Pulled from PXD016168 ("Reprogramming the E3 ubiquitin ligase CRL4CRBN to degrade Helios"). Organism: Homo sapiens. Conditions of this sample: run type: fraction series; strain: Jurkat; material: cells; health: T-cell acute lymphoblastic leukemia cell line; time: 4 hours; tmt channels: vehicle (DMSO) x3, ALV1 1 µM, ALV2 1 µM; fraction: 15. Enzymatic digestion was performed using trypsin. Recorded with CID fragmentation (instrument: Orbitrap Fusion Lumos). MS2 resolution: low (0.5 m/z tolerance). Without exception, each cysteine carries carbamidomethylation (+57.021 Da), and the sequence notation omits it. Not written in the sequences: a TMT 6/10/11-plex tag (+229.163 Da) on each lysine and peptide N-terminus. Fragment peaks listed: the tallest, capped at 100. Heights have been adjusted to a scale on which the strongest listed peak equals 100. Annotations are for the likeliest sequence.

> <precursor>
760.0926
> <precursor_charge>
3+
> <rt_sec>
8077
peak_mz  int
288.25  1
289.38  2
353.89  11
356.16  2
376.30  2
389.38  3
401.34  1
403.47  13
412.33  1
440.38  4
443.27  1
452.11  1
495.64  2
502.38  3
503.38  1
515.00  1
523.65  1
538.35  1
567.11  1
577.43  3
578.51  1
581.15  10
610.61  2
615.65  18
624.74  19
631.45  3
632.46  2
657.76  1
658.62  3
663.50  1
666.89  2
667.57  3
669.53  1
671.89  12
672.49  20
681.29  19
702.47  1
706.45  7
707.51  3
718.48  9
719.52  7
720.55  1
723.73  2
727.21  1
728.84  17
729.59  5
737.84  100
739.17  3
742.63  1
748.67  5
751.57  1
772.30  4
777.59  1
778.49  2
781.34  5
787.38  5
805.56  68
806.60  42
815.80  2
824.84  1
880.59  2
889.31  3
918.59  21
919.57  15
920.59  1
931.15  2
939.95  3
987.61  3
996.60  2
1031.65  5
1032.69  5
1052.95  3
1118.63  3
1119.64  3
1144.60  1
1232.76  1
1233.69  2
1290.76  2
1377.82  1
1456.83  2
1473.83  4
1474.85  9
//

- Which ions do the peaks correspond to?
  502.38 is y4; 631.45 is y5 +E; 718.48 is y6 +S; 918.59 is y8 +LS; 1031.65 is y9 +L; 1118.63 is y10 +S; 1232.76 is y11 +N; 440.38 is b2 +PL; 577.43 is b3 +H; 289.38 is b3^2; 706.45 is b4 +E; 353.89 is b4^2; 581.15 is b9^2; 624.74 is b10^2 +S; 681.29 is b11^2 +L; 889.31 is b15^2; 615.65 is b10-18^2; 671.89 is b11-18^2; 403.47 is b5^2 or y7^2; 737.84 is y14^2 or b12^2; 805.56 is b5 or y7; 503.38 is y4 M+1; 578.51 is b3 M+1; 632.46 is y5 M+1; 707.51 is b4 M+1; 919.57 is y8 M+1

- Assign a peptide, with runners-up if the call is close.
  1) PLHEVPSGNSLLSSETILR	0.99

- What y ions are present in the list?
  y4, y5, y6, y8, y9, y10 and y11.

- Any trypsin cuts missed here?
  No site was missed.

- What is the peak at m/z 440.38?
  At m/z 440.38: b2, corresponding to the first 2 residues (PL), charge 1+.

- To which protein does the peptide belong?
  SH3 domain-containing kinase-binding protein 1 (SH3KBP1, Q96B97), residues 73 to 91.